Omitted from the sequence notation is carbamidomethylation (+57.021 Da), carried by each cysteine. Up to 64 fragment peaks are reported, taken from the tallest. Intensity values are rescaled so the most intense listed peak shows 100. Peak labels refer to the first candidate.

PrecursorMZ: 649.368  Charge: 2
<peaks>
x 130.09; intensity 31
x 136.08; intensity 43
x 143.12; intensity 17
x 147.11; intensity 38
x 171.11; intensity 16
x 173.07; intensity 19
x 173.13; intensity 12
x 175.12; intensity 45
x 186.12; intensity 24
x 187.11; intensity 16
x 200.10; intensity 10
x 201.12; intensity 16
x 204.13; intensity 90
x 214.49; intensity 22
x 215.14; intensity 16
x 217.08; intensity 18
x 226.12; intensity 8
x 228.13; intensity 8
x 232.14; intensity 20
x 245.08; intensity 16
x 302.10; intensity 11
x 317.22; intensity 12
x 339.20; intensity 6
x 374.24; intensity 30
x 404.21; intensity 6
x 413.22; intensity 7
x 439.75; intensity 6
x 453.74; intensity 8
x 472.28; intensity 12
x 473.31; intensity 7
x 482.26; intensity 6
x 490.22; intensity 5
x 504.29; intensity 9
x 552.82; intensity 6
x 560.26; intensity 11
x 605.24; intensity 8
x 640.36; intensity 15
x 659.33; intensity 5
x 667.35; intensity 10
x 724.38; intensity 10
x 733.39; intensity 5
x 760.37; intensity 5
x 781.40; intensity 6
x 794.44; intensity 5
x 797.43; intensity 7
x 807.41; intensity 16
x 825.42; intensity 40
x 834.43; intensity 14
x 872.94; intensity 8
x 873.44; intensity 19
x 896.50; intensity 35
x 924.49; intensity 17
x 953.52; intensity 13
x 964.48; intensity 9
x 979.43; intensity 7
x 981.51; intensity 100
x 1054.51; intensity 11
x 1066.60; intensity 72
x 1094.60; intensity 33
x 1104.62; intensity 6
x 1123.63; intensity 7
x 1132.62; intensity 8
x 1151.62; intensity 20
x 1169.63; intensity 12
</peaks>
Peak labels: y1 +K at 147.11 | y2 +G at 204.13 | y3 +I at 317.22 | y4 +G at 374.24 | y5 +V at 473.31 | y8 +YGT at 794.44 | b4 at 504.29 | b5 +Y at 667.35 | b6 +G at 724.38 | b7 +T at 825.42 | b7++ at 413.22 | b8 +V at 924.49 | b9 +G at 981.51 | b10 +I at 1094.60 | b11 +G at 1151.62 | y1-NH3 at 130.09 | y2-H2O at 186.12 | y2-NH3 at 187.11 | b7-H2O at 807.41 | b7-H2O++ at 404.21 | b8-H2O++ at 453.74 | b9-NH3 at 964.48 | b9-H2O++ at 482.26 | a7 at 797.43 | a8 at 896.50 | a9 at 953.52 | a10 at 1066.60 | a11 at 1123.63 | p-H2O++ at 640.36 | GI-CO internal at 143.12 | GI internal at 171.11 | TV-CO internal at 173.13 | TV internal at 201.12 | GIG internal at 228.13 | Imm-Y at 136.08
Top candidate: RTFVYGTVGIGK (confidence 0.99)
Chemical formula: C60H96N16O16
Monoisotopic mass: 1296.7190 Da
Matched intensity: 70%
Bonds covered: 8 of 11
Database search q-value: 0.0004
Measured neutral mass: 1296.721 Da
Order not shown by the fragments: R1-V4

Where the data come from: Proteins were digested with trypsin. Recorded on Q Exactive.